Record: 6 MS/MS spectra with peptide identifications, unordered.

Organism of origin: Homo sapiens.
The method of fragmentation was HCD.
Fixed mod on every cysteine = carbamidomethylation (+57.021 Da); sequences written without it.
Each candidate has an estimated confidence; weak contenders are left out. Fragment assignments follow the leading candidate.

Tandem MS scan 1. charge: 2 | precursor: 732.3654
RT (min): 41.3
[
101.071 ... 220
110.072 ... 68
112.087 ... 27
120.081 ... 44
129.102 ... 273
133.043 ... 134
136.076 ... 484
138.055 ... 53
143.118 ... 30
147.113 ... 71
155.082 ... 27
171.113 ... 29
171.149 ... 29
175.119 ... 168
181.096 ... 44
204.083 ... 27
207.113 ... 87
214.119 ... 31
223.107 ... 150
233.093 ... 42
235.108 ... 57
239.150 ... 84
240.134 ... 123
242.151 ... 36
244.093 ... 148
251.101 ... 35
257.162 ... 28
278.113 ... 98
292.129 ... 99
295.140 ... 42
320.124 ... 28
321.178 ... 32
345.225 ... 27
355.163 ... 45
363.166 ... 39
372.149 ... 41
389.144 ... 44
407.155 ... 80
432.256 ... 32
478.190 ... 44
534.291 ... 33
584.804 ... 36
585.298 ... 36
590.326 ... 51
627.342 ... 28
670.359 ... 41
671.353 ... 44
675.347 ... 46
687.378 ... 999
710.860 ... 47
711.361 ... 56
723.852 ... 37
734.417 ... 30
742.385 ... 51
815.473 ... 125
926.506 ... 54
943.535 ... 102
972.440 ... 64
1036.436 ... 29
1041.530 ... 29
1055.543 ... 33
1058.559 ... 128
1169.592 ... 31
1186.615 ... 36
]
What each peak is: y1 +R (175.119) | y3 +GL (345.225) | y4 +S (432.256) | y6 +GT (590.326) | y7 +P (687.378) | y8 +K (815.473) | y9 +Q (943.535) | y10 +D (1058.559) | y11 +Q (1186.615) | y12^2 +Y (675.347) | b2 +(+43.01)-AY (278.113) | y9-NH3 (926.506) | y10-NH3 (1041.530) | y11-NH3 (1169.592) | y11-H2O^2 (584.804) | y11-NH3^2 (585.298) | b3-NH3 (389.144) | precursor-NH3^2 (723.852) | GL-CO internal (143.118) | PG internal (155.082) | GL internal (171.113) | QD internal (244.093) | QK internal (257.162) | YQ internal (292.129) | QDQ internal (372.149) | YQD internal (407.155) | immonium Q (101.071) | immonium R-NH3 (112.087) | immonium Y (136.076)
Best candidate: (+43.01)-AYQDQKPGTSGLR [99%]
PTMs: carbamylation on the N-terminus | Source protein: Phosphoglucomutase-1 (PGM1, P36871) | Residues: 11-23

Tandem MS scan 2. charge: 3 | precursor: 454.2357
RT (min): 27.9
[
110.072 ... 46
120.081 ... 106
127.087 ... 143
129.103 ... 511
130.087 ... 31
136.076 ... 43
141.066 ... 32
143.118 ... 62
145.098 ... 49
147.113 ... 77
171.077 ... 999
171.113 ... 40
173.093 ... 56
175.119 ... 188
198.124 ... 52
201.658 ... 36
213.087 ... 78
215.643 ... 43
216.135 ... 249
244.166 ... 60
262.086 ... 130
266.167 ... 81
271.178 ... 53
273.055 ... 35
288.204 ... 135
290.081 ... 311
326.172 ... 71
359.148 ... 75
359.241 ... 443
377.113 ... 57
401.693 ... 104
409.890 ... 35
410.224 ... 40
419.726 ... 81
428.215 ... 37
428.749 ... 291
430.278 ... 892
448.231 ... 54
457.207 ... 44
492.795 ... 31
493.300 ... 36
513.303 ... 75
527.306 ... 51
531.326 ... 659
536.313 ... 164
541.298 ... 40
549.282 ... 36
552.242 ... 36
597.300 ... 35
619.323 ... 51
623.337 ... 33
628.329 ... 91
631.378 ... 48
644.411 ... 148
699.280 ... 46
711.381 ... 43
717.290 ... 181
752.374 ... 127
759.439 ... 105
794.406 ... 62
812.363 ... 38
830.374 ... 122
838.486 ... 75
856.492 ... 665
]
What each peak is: y1 +R (175.119) | y2 +L (288.204) | y3 +A (359.241) | y4 +A (430.278) | y4^2 (215.643) | y5 +T (531.326) | y5^2 (266.167) | y6 +L (644.411) | y7 +D (759.439) | y8 +P (856.492) | y8^2 (428.749) | y9^2 +K (492.795) | y10^2 +S (536.313) | b2 +(+43.01)-DM (290.081) | b3 +S (377.113) | b6 +KPD (717.290) | b6^2 (359.148) | b7 +L (830.374) | y2-NH3 (271.178) | y8-H2O (838.486) | y10-H2O^2 (527.306) | b6-H2O (699.280) | b7-H2O (812.363) | b8-H2O^2 (457.207) | a2 (262.086) | precursor-H2O^3 (448.231) | TA-CO internal (145.098) | TA internal (173.093) | SK-H2O internal (198.124) | PD internal (213.087) | SK internal (216.135) | PDL internal (326.172) | SKPD internal (428.215) | y9^2 isotope (493.300)
Best candidate: (+43.01)-DMSKPDLTAALR [99%]
PTMs: carbamylation on the N-terminus | Source protein: Desmin (DES, P17661) | Residues: 264-275

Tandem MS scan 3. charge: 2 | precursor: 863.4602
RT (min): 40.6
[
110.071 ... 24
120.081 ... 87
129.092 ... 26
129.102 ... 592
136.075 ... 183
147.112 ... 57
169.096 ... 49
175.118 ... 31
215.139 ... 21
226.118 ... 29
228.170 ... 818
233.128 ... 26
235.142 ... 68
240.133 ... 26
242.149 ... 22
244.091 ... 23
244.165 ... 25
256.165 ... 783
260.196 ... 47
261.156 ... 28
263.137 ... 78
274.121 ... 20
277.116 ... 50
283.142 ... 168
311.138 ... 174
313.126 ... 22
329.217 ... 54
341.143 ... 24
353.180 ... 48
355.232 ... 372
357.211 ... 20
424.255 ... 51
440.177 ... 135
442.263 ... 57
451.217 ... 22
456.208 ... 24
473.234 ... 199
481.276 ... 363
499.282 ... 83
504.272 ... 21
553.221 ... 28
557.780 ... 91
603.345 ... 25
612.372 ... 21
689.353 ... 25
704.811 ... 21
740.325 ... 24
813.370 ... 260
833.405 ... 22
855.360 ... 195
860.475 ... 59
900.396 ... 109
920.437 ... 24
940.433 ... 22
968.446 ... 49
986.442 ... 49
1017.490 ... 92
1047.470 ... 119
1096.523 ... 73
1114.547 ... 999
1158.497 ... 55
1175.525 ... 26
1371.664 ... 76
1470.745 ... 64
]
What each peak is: y1 +K (147.112) | y2 +L (260.196) | y5 +WQD (689.353) | y7 +GS (833.405) | y8 +S (920.437) | y9 +P (1017.490) | y10 +P (1114.547) | y10^2 (557.780) | y13 +SGL (1371.664) | y14 +V (1470.745) | b2 +(+43.01)-VL (256.165) | b3 +V (355.232) | b4 +S (442.263) | b5 +G (499.282) | b6 +L (612.372) | y1-H2O (129.102) | y3-H2O (357.211) | y10-H2O (1096.523) | b4-H2O (424.255) | b5-H2O (481.276) | a2 (228.170) | QD internal (244.091)
Best candidate: (+43.01)-VLVSGLPPSGSWQDLK [99%]
PTMs: carbamylation on the N-terminus | Source protein: Serine/arginine-rich splicing factor 9 (SRSF9, Q13242) | Residues: 113-128
Looks chimeric with: YFEIQFSPGGEPDGGK (2+, m/z 864.40): y3 (261.156) | b2 (311.138) | b3 (440.177) | y5 (473.234) | y9 (813.370) | y10 (900.396) | y11 (1047.470) | y12 (1175.525)

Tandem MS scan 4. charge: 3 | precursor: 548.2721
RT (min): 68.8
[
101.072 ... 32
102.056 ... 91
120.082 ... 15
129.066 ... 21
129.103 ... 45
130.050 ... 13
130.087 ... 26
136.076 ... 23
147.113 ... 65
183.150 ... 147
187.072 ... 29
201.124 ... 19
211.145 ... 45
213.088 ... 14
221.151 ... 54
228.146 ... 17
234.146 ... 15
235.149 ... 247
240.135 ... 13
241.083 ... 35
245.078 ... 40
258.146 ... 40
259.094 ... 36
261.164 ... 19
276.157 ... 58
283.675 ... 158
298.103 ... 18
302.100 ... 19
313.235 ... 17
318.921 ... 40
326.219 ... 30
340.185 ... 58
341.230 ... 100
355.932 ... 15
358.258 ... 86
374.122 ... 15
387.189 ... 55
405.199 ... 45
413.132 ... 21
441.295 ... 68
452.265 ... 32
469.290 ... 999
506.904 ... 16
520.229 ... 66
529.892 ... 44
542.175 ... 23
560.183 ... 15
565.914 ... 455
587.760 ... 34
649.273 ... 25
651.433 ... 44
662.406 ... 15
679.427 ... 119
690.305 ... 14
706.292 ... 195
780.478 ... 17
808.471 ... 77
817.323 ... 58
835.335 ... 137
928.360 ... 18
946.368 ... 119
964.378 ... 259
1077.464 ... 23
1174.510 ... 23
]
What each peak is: y1 +K (147.113) | y2 +E (276.157) | y3 +E (405.199) | y4 +D (520.229) | y5 +E (649.273) | y6 +G (706.292) | y7 +E (835.335) | y8 +E (964.378) | y9 +L (1077.464) | y10 +P (1174.510) | y10^2 (587.760) | b2 +RA (228.146) | b3 +L (341.230) | b4 +Q (469.290) | b4^2 (235.149) | b5^2 +P (283.675) | b6 +L (679.427) | b7 +E (808.471) | y1-H2O (129.103) | y1-NH3 (130.087) | y2-H2O (258.146) | y3-H2O (387.189) | y7-H2O (817.323) | y8-H2O (946.368) | b4-NH3 (452.265) | b6-NH3 (662.406) | a3 (313.235) | a4 (441.295) | a6 (651.433) | a7 (780.478) | PL-CO internal (183.150) | EG internal (187.072) | PL internal (211.145) | EE-H2O internal (241.083) | ED internal (245.078) | EE internal (259.094) | GED internal (302.100) | PLE internal (340.185) | EDE internal (374.122) | immonium Q (101.072) | immonium E (102.056)
Best candidate: RALQPLEEGEDEEK [99%]
PTMs: none | Source protein: Major vault protein (MVP, Q14764) | Residues: 335-348

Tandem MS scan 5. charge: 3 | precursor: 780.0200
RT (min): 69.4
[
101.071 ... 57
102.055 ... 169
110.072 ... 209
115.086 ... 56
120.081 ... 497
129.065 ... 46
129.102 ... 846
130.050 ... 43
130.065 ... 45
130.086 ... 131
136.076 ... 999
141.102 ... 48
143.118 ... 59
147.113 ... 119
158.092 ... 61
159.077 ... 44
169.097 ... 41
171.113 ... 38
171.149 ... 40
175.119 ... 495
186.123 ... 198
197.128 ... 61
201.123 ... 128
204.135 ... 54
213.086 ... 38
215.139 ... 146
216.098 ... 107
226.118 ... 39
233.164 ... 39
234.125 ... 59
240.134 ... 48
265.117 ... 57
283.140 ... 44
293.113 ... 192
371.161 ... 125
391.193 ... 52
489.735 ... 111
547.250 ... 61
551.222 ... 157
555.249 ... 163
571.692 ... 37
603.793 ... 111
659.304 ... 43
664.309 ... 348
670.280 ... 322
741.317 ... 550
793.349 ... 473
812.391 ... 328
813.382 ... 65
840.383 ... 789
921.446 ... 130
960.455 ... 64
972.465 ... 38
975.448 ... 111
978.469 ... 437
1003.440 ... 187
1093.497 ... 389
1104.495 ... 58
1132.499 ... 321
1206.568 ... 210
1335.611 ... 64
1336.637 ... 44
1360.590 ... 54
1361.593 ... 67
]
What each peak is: y1 +R (175.119) | y3 +SE (391.193) | y4 +C (551.222) | y5 +L (664.309) | y6 +E (793.349) | y7 +K (921.446) | y8 +G (978.469) | y8^2 (489.735) | y9 +D (1093.497) | y9^2 (547.250) | y10 +L (1206.568) | y10^2 (603.793) | y11 +E (1335.611) | b5 (555.249) | b6 +D (670.280) | b7 +A (741.317) | b7^2 (371.161) | b8 +V (840.383) | b9 +Y (1003.440) | b10 +E (1132.499) | b12 +LD (1360.590) | y1-NH3 (158.092) | y8-H2O (960.455) | y11-H2O^2 (659.304) | a8 (812.391) | a9 (975.448) | a10 (1104.495) | AV-CO internal (143.118) | AV internal (171.113) | GK internal (186.123) | YE-CO internal (265.117) | YE internal (293.113) | immonium E (102.055) | immonium Y (136.076) | b12 isotope (1361.593)
Best candidate: PRDADDAVYELDGKELCSER [90%]
PTMs: only the fixed ones | Source protein: Serine/arginine-rich splicing factor 5 (SRSF5, Q13243) | Residues: 47-66

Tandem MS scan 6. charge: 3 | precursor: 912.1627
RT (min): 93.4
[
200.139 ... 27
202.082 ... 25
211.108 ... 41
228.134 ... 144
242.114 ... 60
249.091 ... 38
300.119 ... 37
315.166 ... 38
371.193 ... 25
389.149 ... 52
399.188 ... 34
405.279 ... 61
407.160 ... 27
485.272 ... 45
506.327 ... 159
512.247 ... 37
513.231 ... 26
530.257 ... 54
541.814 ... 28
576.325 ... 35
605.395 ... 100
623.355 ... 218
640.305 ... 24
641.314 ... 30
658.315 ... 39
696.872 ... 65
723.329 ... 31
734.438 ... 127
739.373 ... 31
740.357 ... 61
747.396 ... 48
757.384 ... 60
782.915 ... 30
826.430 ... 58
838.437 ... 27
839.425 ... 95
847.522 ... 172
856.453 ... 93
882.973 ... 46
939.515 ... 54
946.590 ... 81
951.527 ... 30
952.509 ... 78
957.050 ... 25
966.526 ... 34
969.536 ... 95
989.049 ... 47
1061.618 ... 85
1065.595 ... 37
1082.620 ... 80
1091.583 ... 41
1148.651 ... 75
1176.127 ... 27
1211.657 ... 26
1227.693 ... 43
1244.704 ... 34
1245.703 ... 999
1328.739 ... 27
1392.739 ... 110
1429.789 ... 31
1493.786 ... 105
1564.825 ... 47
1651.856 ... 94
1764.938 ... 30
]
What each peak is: b2 +LN (228.134) | b3 +S (315.166) | b5 +NT (530.257) | b6 +Q (658.315) | b7 +V (757.384) | b8 +V (856.453) | b9 +L (969.536) | b10 +L (1082.620) | b2-NH3 (211.108) | b5-H2O (512.247) | b5-NH3 (513.231) | b6-H2O (640.305) | b7-H2O (739.373) | b7-NH3 (740.357) | b8-H2O (838.437) | b8-NH3 (839.425) | b9-H2O (951.527) | b9-NH3 (952.509) | b10-NH3 (1065.595) | a2 (200.139) | PSD internal (300.119) | PSDV internal (399.188) | PSDVLE internal (641.314)
Best candidate: LNSNTQVVLLSATMPSDVLEVTKKF [90%]
PTMs: none | Source protein: Eukaryotic initiation factor 4A-I (EIF4A1, P60842) | Residues: 203-227